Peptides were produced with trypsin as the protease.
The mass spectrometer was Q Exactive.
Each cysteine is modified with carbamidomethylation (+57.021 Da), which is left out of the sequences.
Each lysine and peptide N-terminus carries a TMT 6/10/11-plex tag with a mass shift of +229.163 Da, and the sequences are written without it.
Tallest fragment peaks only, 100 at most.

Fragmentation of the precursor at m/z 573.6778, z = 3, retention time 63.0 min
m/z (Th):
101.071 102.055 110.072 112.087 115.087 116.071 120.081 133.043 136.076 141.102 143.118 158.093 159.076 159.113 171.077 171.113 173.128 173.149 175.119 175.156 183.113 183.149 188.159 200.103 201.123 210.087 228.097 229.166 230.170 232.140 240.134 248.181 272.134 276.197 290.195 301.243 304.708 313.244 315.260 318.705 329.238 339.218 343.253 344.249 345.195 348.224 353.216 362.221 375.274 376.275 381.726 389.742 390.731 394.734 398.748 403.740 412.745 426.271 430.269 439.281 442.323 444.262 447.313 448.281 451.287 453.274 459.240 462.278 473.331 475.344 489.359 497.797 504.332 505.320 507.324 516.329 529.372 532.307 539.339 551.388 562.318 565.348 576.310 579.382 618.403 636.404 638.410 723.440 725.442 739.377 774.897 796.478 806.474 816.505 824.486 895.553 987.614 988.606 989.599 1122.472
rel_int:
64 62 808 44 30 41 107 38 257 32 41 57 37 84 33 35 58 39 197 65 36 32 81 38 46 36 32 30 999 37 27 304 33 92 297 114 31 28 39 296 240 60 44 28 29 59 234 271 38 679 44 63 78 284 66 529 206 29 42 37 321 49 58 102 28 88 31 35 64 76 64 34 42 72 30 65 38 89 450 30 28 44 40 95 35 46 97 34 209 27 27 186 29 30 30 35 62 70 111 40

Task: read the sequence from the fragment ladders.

Precursor m/z 573.6778 at 3+ works out to 1718.012 Da neutral mass.

The y ions, taken from the C-terminus, build up from water plus a proton (19.018):
y1 376.275: +357.257 = K(+229.16)
y2 539.339: +163.064 = Y
y3 638.410: +99.071 = V
y4 725.442: +87.032 = S
y5 796.478: +71.036 = A
y6 895.553: +99.075 = V
Between the last y ion and the whole peptide (MH+): 823.47 = a gap of unknown composition

Take a proton (1.007) as the start and read the b series from the N-terminus:
b1 329.238: +328.231 = V with the terminal +229.16
b2 442.323: +113.085 = L/I
b3 579.382: +137.059 = H
b4 636.404: +57.022 = G
b5 723.440: +87.036 = S
b6 824.486: +101.046 = T

The spectrum matches VLHGSTVASVYK, whose calculated mass is 1718.013 Da. The ladders do not distinguish L from I.

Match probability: 99%
Ion assignments: 376.275 [y1+], 539.339 [y2+], 638.410 [y3+], 725.442 [y4+], 796.478 [y5+], 895.553 [y6+], 448.281 [y6++], 329.238 [b1+], 442.323 [b2+], 579.382 [b3+], 290.195 [b3++], 636.404 [b4+], 318.705 [b4++], 723.440 [b5+], 362.221 [b5++], 824.486 [b6+], 412.745 [b6++], 462.278 [b7++], 497.797 [b8++], 562.318 [y9-NH3++], 353.216 [b5-H2O++], 806.474 [b6-H2O+], 403.740 [b6-H2O++], 453.274 [b7-H2O++], 532.307 [b9-H2O++], 301.243 [a1+], 551.388 [a3+], 143.118 [int VA-CO], 159.076 [int AS], 171.113 [int VA], 173.128 [int TV-CO], 183.113 [int TV-H2O], 201.123 [int TV], 110.072 [Imm-H], 136.076 [Imm-Y], 230.170 [cleaved tag]